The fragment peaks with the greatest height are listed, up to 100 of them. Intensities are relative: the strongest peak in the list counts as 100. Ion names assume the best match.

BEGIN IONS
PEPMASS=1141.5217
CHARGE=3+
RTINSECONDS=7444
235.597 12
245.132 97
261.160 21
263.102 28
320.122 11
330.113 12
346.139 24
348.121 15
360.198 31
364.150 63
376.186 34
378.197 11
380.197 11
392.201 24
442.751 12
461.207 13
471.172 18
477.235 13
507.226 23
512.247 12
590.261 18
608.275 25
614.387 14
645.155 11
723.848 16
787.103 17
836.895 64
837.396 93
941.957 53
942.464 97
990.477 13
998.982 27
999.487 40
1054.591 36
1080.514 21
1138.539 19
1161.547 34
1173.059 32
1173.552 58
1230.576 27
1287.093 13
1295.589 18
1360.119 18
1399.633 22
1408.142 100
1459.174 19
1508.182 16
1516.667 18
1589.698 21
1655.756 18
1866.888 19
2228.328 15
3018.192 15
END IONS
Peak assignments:
ion	m/z
y3	360.198
y11	1161.547
y13^2	723.848
y15^2	836.895
y17^2	941.957
y18^2	998.982
y19^2	1080.514
y21^2	1173.059
y22^2	1230.576
y25^2	1408.142
y28^2	1589.698
b2	245.132
b3	392.201
b4	507.226
b5	608.275
y15-NH3	1655.756
y18-NH3^2	990.477
y25-NH3^2	1399.633
b5-H2O	590.261
internal LF	261.160
internal FD	263.102
internal FDT-H2O	346.139
internal FDT	364.150
internal LFD	376.186
internal FDTP	461.207
internal PEED	471.172
internal LFDT	477.235
internal PEER	512.247
y15^2 M+1	837.396
y17^2 M+1	942.464
y18^2 M+1	999.487
y21^2 M+1	1173.552
Sequence: MLFDTPEEDANYNPLPEERPGGFAWGEGQR
Certainty: good
Mods: none | Elemental formula: C151H216N40O50S | Calculated monoisotopic mass: 3421.5310 Da | Cleavages seen: 13 of 29 | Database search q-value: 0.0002 | Observed mass: 3421.543 Da

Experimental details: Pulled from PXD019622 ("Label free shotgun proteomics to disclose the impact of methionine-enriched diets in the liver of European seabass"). Derived from Dicentrarchus labrax. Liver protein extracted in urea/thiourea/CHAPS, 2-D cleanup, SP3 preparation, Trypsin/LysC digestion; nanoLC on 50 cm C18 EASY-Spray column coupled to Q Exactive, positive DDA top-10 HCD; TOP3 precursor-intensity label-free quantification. Conditions of this sample: material: liver; time: 85 days of feeding. Peptides were produced with trypsin as the protease. The experiment used Q Exactive as its mass spectrometer.